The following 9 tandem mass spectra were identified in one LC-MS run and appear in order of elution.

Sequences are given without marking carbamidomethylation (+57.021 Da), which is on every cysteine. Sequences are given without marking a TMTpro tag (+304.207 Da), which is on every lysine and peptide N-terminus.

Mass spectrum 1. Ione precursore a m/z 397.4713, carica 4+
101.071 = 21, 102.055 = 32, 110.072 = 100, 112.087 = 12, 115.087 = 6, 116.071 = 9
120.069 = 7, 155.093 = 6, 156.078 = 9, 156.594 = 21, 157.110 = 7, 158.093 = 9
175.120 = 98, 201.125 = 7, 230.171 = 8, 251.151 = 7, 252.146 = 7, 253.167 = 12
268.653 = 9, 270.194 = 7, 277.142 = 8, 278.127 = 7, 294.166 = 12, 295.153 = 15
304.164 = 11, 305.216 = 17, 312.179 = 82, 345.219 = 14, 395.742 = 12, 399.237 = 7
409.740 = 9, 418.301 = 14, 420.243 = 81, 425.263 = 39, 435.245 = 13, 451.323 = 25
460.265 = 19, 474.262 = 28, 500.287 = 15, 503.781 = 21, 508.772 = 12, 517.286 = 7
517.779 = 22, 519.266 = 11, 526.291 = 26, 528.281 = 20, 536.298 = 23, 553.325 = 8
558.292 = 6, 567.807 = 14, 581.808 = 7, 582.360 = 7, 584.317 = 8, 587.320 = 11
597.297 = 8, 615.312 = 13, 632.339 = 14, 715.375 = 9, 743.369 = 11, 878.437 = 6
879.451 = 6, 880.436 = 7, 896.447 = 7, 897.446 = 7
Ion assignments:
- immonium H, 110.072
- y1, 175.120
- y2, 312.179
- b1, 420.243
- y3, 425.263
- immonium E, 102.055
- b5^2, 474.262
- y4-NH3, 536.298
- b6^2, 517.779
- y2^2, 156.594
- immonium Q, 101.071
- internal-LREE, 528.281
- cleaved tag, 305.216
- y2-NH3, 295.153
- b3^2, 345.219
- immonium R-NH3, 112.087
- y2-H2O, 294.166
- b6-H2O^2, 508.772
- y8-NH3^2, 519.266
- y1-NH3, 158.093
- y4-NH3^2, 268.653
- b4^2, 409.740
- y4, 553.325
- y9^2, 584.317
- y7-H2O, 880.436
- internal-LH, 251.151
- internal-LRE, 399.237
- b7^2, 581.808
- y1-H2O, 157.110
- internal-LR, 270.194
Ranking: {"DLREESQLHR": 0.99}
Modified residues: only the fixed ones; Elemental formula: C60[13C]7H112N20[15N]2O22; Taxon: Mus musculus; Neutral mass: 1585.856 Da

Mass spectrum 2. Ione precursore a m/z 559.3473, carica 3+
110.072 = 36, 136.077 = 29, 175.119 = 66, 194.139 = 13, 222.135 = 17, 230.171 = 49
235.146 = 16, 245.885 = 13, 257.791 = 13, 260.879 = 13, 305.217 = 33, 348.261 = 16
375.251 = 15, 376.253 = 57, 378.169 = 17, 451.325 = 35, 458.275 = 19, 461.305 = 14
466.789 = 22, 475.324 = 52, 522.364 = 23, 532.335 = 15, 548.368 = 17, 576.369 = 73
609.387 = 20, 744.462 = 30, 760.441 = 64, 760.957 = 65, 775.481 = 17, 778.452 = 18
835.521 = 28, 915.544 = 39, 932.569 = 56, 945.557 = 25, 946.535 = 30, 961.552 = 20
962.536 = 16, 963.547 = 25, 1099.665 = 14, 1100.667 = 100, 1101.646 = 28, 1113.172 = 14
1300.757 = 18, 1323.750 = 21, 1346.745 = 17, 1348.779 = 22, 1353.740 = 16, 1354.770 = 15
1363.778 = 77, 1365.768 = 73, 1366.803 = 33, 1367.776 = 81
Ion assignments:
- y7, 1100.667
- b3, 576.369
- y1, 175.119
- b1, 376.253
- y5, 932.569
- b2, 475.324
- y5-NH3, 915.544
- cleaved tag, 305.217
- b5, 744.462
- y4, 835.521
- y5^2, 466.789
- y5-NH3^2, 458.275
- y9, 1300.757
- a3, 548.368
- a1, 348.261
Ranking: {"AVTPAPPMKR": 0.99}
Modified residues: only the fixed ones; Elemental formula: C63[13C]14H132N16[15N]4O18S; Taxon: Mus musculus; Neutral mass: 1675.020 Da

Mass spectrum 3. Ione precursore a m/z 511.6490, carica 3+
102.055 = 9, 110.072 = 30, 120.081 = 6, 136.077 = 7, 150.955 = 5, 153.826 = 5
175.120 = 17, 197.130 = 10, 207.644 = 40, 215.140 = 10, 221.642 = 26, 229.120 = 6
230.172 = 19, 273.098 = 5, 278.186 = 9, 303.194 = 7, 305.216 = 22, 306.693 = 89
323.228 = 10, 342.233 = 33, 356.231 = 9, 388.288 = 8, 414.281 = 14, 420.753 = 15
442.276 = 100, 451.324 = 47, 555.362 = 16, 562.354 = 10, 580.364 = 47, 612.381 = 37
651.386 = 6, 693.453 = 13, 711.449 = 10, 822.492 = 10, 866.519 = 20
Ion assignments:
- b1, 442.276
- b3^2, 306.693
- y1, 451.324
- y2, 580.364
- b3, 612.381
- immonium H, 110.072
- b1^2, 221.642
- cleaved tag, 305.216
- b2, 555.362
- b5^2, 420.753
- a1, 414.281
- y3, 693.453
- b4, 711.449
- y4, 822.492
- y2-H2O, 562.354
- b2^2, 278.186
- immonium E, 102.055
- b4^2, 356.231
- internal-VE, 229.120
Ranking: {"HLGVEIEK": 0.99}
Modified residues: only the fixed ones; Elemental formula: C57[13C]14H119N13[15N]4O19; Taxon: Mus musculus; Neutral mass: 1531.925 Da

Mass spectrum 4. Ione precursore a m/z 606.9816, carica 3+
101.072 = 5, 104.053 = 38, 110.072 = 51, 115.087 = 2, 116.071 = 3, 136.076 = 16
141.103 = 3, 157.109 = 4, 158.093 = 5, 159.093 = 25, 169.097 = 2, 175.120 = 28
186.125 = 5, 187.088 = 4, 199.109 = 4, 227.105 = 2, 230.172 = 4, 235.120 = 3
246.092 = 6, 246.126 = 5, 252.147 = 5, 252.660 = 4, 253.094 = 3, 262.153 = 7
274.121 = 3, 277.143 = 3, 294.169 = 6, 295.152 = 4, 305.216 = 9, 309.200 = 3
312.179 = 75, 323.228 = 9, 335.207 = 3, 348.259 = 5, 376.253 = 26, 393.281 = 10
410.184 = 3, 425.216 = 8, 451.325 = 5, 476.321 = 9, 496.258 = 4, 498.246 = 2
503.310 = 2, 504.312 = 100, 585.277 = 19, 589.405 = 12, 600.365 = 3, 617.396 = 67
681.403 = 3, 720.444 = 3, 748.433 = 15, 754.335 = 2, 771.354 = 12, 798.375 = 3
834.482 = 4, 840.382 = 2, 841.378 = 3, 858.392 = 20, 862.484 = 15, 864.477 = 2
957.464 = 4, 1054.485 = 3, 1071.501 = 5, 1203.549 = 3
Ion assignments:
- b2, 504.312
- y2, 312.179
- b3, 617.396
- immonium H, 110.072
- immonium M, 104.053
- y1, 175.120
- b1, 376.253
- immonium W, 159.093
- y7, 858.392
- y5, 585.277
- b5, 862.484
- b4, 748.433
- y6, 771.354
- a3, 589.405
- cleaved tag, 305.216
- a2, 476.321
- internal-MN, 246.092
- y2-H2O, 294.169
- a1, 348.259
- y9, 1071.501
- immonium Q, 101.072
- y1-NH3, 158.093
- internal-SW-CO, 246.126
- y2-NH3, 295.152
- y8, 957.464
- y1-H2O, 157.109
- a5, 834.482
- internal-DH, 253.094
- internal-SW, 274.121
- a4, 720.444
- b3-NH3, 600.365
- y3-NH3, 410.184
- y9-NH3, 1054.485
- y7-H2O, 840.382
- y6-NH3, 754.335
- y4, 498.246
Ranking: {"AQIMNVSWSADHR": 0.99}
Modified residues: only the fixed ones; Elemental formula: C72[13C]7H124N22[15N]2O23S; Taxon: Mus musculus; Neutral mass: 1817.923 Da

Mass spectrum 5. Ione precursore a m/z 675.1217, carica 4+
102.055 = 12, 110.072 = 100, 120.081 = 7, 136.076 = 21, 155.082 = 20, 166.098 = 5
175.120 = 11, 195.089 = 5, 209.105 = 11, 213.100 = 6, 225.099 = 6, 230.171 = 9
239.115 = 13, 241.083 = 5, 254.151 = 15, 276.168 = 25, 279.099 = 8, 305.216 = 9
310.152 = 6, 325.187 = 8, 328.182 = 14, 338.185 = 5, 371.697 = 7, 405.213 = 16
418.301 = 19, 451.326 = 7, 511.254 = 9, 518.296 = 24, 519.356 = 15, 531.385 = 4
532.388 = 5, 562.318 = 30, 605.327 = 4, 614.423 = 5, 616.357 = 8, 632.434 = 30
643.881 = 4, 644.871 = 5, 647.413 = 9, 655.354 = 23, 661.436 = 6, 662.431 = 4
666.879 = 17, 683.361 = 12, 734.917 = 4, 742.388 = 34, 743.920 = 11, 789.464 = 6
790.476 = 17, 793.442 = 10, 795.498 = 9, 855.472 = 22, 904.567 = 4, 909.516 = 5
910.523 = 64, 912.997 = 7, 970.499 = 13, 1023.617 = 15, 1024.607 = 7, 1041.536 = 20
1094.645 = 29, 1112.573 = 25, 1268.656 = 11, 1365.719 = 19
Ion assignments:
- immonium H, 110.072
- b5, 910.523
- y6, 742.388
- b3, 632.434
- b7, 1094.645
- y2, 276.168
- y10, 1112.573
- y4, 518.296
- y5, 655.354
- y7, 855.472
- immonium Y, 136.076
- internal-PG, 155.082
- y9, 1041.536
- b1, 418.301
- y13, 1365.719
- b9^2, 666.879
- y3, 405.213
- b6, 1023.617
- internal-PGV, 254.151
- y5^2, 328.182
- y8, 970.499
- internal-HT, 239.115
- immonium E, 102.055
- y13^2, 683.361
- y12, 1268.656
- y1, 175.120
- b11^2, 743.920
- internal-AH, 209.105
- internal-PGVAAD, 511.254
- b4, 795.498
- cleaved tag, 305.216
- b8^2, 616.357
- internal-YD, 279.099
- internal-PGVA, 325.187
- y6^2, 371.697
- b15-H2O^2, 912.997
- internal-SH, 225.099
- internal-AHT, 310.152
- b3-H2O, 614.423
- internal-LSH, 338.185
- b11-H2O^2, 734.917
Ranking: {"LTLYDIAHTPGVAADLSHIETR": 0.99}
Modified residues: only the fixed ones; Elemental formula: C114[13C]7H194N30[15N]2O37; Taxon: Mus musculus; Neutral mass: 2696.458 Da

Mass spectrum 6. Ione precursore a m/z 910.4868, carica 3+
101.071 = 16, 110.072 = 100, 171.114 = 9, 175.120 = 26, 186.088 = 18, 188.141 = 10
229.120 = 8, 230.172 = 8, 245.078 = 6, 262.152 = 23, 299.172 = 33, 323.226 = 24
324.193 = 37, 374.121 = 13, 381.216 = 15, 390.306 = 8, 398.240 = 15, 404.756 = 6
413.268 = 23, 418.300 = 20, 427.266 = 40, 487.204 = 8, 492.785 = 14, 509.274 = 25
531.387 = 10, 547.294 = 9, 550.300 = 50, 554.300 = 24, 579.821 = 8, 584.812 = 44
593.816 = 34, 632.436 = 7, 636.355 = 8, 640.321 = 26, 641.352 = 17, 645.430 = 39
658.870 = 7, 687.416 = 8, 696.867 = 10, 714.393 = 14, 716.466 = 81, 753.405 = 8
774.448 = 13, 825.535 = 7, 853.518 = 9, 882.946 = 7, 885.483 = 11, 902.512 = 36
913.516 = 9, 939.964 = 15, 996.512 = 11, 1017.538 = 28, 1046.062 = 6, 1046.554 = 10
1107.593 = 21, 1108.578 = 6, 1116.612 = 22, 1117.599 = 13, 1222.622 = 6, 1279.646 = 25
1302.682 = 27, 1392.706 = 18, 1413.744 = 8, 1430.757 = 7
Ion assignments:
- immonium H, 110.072
- b4, 716.466
- b7^2, 550.300
- b8-H2O^2, 584.812
- b5^2, 427.266
- b3, 645.430
- y8, 902.512
- b8^2, 593.816
- internal-LNA, 299.172
- y9, 1017.538
- y11, 1302.682
- y1, 175.120
- y9^2, 509.274
- y10, 1116.612
- b1, 418.300
- internal-NA, 186.088
- b9-H2O^2, 641.352
- immonium Q, 101.071
- b6^2, 492.785
- b10^2, 714.393
- y7, 774.448
- y8-NH3, 885.483
- b2, 531.387
- b5, 853.518
- y6, 687.416
- a1, 390.306
- y12, 1430.757
- a5, 825.535
Ranking: {"ILNAHMDSLQWVDQSSALLQR": 0.99}
Modified residues: only the fixed ones; Elemental formula: C113[13C]7H194N32[15N]2O36S; Taxon: Mus musculus; Neutral mass: 2728.439 Da

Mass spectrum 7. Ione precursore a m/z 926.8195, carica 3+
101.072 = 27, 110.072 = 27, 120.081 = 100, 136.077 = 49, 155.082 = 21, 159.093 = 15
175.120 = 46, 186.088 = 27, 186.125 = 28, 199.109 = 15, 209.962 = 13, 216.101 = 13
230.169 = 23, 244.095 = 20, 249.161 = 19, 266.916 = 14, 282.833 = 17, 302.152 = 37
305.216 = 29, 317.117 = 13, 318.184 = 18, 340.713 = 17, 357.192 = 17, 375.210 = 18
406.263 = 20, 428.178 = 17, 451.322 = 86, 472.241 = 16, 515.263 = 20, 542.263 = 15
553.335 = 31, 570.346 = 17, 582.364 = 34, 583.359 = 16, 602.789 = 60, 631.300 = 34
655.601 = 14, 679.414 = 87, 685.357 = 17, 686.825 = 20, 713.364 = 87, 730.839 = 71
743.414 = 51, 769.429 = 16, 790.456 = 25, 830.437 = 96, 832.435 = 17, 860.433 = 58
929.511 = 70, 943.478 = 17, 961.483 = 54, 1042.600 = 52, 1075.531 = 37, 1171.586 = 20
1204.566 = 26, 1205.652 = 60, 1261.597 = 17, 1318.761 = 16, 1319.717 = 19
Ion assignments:
- immonium F, 120.081
- y7, 830.437
- b3, 713.364
- y8, 929.511
- y10, 1205.652
- b4, 860.433
- b5, 961.483
- y9, 1042.600
- y6, 743.414
- immonium Y, 136.077
- y1, 175.120
- b6, 1075.531
- b2, 553.335
- cleaved tag, 305.216
- immonium Q, 101.072
- internal-GQ, 186.088
- b7, 1204.566
- internal-NE, 244.095
- b1, 406.263
- b8, 1261.597
- a3, 685.357
- a4, 832.435
- b5-H2O, 943.478
- y11, 1318.761
- internal-TEIQ, 472.241
- internal-PT, 199.109
- internal-TN, 216.101
Ranking: {"TFCFTNEGQALYLVSPTEIQR": 0.90}
Modified residues: only the fixed ones; Elemental formula: C118[13C]7H193N29[15N]2O38S; Taxon: Mus musculus; Neutral mass: 2777.437 Da

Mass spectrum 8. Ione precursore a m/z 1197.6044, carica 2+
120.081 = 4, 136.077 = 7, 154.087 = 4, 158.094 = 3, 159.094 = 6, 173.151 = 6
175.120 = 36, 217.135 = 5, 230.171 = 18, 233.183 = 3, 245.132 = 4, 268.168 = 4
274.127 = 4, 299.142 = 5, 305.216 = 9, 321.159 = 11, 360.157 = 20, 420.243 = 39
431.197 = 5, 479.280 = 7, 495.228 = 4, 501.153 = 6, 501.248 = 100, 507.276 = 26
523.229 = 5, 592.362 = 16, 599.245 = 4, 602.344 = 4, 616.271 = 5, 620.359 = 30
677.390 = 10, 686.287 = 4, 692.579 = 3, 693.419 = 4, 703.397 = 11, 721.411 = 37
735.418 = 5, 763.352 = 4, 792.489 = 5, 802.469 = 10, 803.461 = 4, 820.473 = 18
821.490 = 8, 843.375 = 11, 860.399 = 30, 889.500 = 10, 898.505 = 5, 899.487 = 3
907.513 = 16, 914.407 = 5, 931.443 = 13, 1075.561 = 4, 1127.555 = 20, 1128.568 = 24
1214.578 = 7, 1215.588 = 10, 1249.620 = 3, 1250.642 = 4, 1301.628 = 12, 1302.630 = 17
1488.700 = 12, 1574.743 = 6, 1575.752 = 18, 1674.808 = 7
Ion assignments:
- y3, 501.248
- b1, 420.243
- b4, 721.411
- y1, 175.120
- b3, 620.359
- y6, 860.399
- b2, 507.276
- y9 13C, 1128.568
- y9, 1127.555
- internal-PFD, 360.157
- b5, 820.473
- y11 13C, 1302.630
- a3, 592.362
- b6, 907.513
- y7, 931.443
- y11, 1301.628
- b4-H2O, 703.397
- y2-NH3, 321.159
- y6-NH3, 843.375
- b6-H2O, 889.500
- b5-H2O, 802.469
- cleaved tag, 305.216
- immonium Y, 136.077
- y10, 1214.578
- a2, 479.280
- y13, 1574.743
- immonium W, 159.094
- internal-APFD, 431.197
- y7-NH3, 914.407
- y4, 616.271
- internal-PF-CO, 217.135
- internal-PF, 245.132
- internal-PFDYY, 686.287
- immonium F, 120.081
- b7-H2O, 1075.561
- y5, 763.352
- y4-NH3, 599.245
- internal-PVA, 268.168
- b3-H2O, 602.344
- b9-H2O, 1249.620
- y1-NH3, 158.094
Ranking: {"DSLTVSWSSPVAPFDYYR": 0.99}
Modified residues: only the fixed ones; Elemental formula: C105[13C]7H161N23[15N]2O33; Taxon: Mus musculus; Neutral mass: 2393.194 Da

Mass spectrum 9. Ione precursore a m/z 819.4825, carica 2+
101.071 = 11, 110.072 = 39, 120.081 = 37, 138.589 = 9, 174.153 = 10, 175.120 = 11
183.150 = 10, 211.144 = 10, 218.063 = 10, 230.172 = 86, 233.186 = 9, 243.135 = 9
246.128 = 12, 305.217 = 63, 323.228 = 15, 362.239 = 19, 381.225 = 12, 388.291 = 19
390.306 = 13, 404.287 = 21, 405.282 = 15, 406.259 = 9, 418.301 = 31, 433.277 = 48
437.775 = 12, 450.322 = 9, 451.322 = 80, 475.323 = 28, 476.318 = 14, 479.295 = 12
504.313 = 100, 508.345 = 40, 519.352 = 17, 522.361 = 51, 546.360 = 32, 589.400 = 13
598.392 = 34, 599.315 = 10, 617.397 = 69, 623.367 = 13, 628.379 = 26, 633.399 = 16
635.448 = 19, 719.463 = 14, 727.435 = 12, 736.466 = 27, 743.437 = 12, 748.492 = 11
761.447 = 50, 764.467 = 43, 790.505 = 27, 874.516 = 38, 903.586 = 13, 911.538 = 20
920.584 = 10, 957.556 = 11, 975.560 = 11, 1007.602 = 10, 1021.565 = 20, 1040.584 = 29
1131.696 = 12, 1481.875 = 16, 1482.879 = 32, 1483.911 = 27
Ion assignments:
- b3, 504.313
- y1, 451.322
- b4, 617.397
- cleaved tag, 305.217
- b2, 433.277
- b5, 764.467
- immonium F, 120.081
- y2, 598.392
- b7, 1040.584
- b6, 911.538
- y5, 1021.565
- b1, 362.239
- a2, 405.282
- a3, 476.318
- a4, 589.400
- y3, 727.435
Ranking: {"GAAIFFEFK": 0.99}
Modified residues: only the fixed ones; Elemental formula: C68[13C]14H122N12[15N]4O18; Taxon: Mus musculus; Neutral mass: 1636.950 Da
Looks chimeric with: LTLSALLDGK, 2+, precursor 820.02. Ions: y2 508.345, b2 519.352, b4 719.463, b5 790.505, b6 903.586, y6 920.584, b8 1131.696

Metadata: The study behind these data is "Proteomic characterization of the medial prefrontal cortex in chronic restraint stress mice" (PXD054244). Taxon: Mus musculus. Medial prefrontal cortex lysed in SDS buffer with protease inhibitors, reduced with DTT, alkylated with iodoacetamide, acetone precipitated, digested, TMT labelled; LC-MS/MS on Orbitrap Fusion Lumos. Experimental condition: material: medial prefrontal cortex. Protease for the digest: trypsin. The mass spectrometer used for acquisition was Orbitrap Fusion Lumos.